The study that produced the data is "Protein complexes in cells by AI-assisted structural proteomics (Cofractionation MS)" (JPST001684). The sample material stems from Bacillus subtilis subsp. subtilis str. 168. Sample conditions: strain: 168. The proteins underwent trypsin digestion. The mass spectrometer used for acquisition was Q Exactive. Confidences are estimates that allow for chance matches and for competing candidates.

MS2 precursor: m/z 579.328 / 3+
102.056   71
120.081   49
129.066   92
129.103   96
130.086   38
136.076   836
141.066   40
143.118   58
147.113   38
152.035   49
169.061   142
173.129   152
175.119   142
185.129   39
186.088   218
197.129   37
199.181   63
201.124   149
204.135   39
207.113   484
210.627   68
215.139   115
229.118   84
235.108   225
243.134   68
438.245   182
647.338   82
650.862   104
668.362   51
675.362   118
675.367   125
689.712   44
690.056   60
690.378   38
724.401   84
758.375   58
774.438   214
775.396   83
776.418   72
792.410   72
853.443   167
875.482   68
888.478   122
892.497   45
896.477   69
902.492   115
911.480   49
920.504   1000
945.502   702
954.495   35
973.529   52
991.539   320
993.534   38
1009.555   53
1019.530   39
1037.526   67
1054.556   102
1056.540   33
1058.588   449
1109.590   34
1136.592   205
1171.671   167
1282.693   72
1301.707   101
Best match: unidentified